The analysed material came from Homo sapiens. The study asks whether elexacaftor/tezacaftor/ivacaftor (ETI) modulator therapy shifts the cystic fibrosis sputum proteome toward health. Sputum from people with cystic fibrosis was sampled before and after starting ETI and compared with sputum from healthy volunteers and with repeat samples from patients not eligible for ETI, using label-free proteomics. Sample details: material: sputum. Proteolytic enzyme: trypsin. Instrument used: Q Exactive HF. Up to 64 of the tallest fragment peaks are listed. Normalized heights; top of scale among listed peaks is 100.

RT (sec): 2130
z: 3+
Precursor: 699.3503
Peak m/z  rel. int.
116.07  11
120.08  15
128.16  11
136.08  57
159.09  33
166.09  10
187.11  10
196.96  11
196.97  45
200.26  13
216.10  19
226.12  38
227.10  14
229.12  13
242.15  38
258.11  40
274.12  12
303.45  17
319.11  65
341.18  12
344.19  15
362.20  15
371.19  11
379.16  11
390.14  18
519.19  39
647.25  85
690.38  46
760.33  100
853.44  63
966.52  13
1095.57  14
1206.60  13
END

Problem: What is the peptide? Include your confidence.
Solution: [Carbamidomethyl]-NM[Oxidation]AEQIIQEIYSQIQSK
Chance of being right: 0.90

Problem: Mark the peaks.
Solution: 136.08 -> imm. Y, 216.10 -> int(SQ), 242.15 -> int(QI), 258.11 -> int(EQ), 319.11 -> b2, 344.19 -> y3-H2O, 362.20 -> y3, 371.19 -> int(EQI), 379.16 -> int(YSQ), 390.14 -> b3, 519.19 -> b4, 647.25 -> b5, 690.38 -> y6, 760.33 -> b6, 853.44 -> y7, 966.52 -> y8, 1095.57 -> y9, 1206.60 -> y10-NH3

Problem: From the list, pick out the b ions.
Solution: b2, b3, b4, b5 and b6.

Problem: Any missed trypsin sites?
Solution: None were missed.

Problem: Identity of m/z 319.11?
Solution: Peak at m/z 319.11, assigned b2: the first 2 residues (NM), charge 1+.